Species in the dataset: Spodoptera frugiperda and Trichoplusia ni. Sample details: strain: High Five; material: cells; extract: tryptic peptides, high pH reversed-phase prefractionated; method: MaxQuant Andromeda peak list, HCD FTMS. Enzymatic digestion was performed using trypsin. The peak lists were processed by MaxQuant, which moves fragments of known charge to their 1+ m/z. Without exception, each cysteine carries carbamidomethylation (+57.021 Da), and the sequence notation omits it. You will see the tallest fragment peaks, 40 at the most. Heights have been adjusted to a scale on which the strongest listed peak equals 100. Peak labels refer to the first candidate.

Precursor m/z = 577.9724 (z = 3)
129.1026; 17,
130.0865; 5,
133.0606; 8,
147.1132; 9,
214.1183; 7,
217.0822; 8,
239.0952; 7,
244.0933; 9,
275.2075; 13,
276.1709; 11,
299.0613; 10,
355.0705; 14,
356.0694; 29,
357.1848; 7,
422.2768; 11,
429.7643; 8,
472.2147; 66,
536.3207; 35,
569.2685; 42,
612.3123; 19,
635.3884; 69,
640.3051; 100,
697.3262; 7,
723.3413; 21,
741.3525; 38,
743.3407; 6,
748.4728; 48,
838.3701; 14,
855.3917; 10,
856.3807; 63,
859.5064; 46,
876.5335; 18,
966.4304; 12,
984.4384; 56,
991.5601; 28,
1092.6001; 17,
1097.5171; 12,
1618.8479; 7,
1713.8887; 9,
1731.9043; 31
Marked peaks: 147.11 = y1 +K, 275.21 = y2 +K, 422.28 = y3 +F, 536.32 = y4 +N, 635.39 = y5 +V, 748.47 = y6 +L, 876.53 = y7 +Q, 991.56 = y8 +D, 1092.60 = y9 +T, 1618.85 = y14, 357.18 = b3 +(ac)-ASR, 472.21 = b4 +D, 569.27 = b5 +P, 640.31 = b6 +A, 741.35 = b7 +T, 856.38 = b8 +D, 984.44 = b9 +Q, 1097.52 = b10 +L, 129.10 = y1-H2O, 130.09 = y1-NH3, 859.51 = y7-NH3, 723.34 = b7-H2O, 838.37 = b8-H2O, 966.43 = b9-H2O, 612.31 = a6, 1731.90 = precursor, 214.12 = int. VN, 217.08 = int. TD, 244.09 = int. DQ, 276.17 = int. FK
Best hit: (ac)-ASRDPATDQLVNFKK
P(correct): 99%
Share of listed intensity explained: 89% | Backbone bonds with an ion: 13 of 14 | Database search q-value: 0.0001 | Source protein: Catalase (LOC113495760, A0A7E5VQN8) | Order not shown by the fragments: S2-R3